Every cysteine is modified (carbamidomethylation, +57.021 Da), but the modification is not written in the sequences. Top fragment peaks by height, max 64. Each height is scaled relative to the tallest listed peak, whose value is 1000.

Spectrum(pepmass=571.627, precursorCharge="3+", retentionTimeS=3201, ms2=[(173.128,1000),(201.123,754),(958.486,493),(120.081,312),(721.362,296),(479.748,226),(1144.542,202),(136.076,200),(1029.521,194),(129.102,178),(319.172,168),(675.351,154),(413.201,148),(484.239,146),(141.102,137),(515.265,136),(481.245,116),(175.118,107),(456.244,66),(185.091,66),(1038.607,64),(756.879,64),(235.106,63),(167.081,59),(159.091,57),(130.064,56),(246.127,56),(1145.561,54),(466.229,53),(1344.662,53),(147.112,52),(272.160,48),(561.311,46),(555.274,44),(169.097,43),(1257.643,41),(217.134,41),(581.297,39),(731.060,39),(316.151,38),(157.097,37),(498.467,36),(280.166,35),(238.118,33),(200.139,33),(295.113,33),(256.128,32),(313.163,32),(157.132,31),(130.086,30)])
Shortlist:
#1 SLAPSLDAPWNK(gg)GSR (0.99)
Mods: a diglycine remnant of ubiquitin on K12
Elemental formula: C74H117N23O24
Calculated mass: 1711.8642 Da
Matched intensity: 76%
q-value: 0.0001
Taxon: Mus musculus
Residues the ladder does not order: S1-L2, P9-W10, G13-S14
What each peak is: 141.102 is internal-AP-CO; 157.097 is internal-PS-CO; 159.091 is imm W; 167.081 is internal-PS-H2O; 169.097 is internal-AP; 173.128 is a(2); 175.118 is y(1); 185.091 is internal-PS; 201.123 is b(2); 238.118 is internal-APS-H2O; 256.128 is internal-APS; 272.160 is b(3); 316.151 is internal-SLD; 319.172 is y(3); 413.201 is internal-PSLD; 456.244 is b(5); 479.748 is y(7)^2; 481.245 is y(12)^3; 484.239 is internal-PSLDA; 515.265 is y(8)^2; 561.311 is y(4); 675.351 is y(5); 721.362 is y(12)^2; 756.879 is y(13)^2; 958.486 is y(7); 1029.521 is y(8); 1144.542 is y(9); 1344.662 is y(11)

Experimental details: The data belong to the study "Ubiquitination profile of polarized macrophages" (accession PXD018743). Sample species: Mus musculus. Experimental condition: material: macrophages; treatment: interleukin-4; extract: K-ε-GG ubiquitin remnant peptide enrichment. Digestion protease: trypsin. The measurements used Q Exactive as the mass spectrometer and HCD for fragmentation.